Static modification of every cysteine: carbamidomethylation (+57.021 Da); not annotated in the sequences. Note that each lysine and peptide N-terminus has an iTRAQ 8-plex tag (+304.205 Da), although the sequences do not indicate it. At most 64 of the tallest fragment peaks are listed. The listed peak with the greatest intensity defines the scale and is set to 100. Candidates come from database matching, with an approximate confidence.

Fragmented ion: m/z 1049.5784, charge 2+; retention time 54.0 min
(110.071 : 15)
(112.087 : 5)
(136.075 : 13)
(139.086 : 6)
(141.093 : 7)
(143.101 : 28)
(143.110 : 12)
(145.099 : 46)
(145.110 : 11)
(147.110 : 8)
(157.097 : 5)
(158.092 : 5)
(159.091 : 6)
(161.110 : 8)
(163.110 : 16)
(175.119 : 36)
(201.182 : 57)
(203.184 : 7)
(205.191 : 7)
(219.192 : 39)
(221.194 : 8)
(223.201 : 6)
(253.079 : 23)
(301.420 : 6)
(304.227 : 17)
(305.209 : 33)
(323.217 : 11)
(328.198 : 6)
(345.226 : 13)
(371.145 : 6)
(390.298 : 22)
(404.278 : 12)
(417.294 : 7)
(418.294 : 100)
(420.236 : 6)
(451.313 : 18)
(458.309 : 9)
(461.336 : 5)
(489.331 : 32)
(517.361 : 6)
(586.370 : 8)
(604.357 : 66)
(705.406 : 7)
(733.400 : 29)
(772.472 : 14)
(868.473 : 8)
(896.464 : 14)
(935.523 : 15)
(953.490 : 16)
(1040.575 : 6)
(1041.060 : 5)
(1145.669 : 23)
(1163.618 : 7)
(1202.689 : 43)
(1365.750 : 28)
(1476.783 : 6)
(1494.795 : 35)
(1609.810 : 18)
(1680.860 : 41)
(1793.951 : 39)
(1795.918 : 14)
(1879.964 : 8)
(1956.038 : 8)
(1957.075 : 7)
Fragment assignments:
b1 418.29
b3 604.36
y11 1202.69
y15 1680.86
b14-NH3 1793.95
y1 175.12
y13 1494.80
b2 489.33
b4 733.40
y12 1365.75
y10 1145.67
a1 390.30
y14 1609.81
b6 953.49
y8 935.52
b5 896.46
y7 772.47
imm Y 136.08
y3 345.23
y4 458.31
y5 586.37
a5 868.47
b8 1163.62
a4 705.41
y13-H2O 1476.78
prec-H2O++ 1040.58
y3-NH3 328.20
y1-NH3 158.09
a2 461.34
prec-NH3++ 1041.06
imm R-NH3 112.09
Best candidate: LADEYGPLYSVQLGLR
Match confidence: 0.99
Elemental formula: C89[13C]7H152N23[15N]O28
Calculated monoisotopic mass: 2097.1413 Da
Explained intensity: 59%
Cleavages seen: 12 of 15
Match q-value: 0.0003
Protein: Putative cytochrome P450 2C8-like (C7M84_010788, A0A423T371)
Position in protein: 56-71
Organism: Penaeus vannamei
Neutral mass: 2097.142 Da
Residues the ladder does not order: P7-L8, S10-V11, G14-L15

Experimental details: The specimen is from Penaeus vannamei. Hepatopancreas protein extraction, iTRAQ labelling of pooled subgroups (3 per group), LC-MS/MS on a Q Exactive HF. Experimental condition: material: hepatopancreas; treatment: white spot syndrome virus infection; time: 12 h post infection. The protease used was trypsin. Spectra from Q Exactive HF.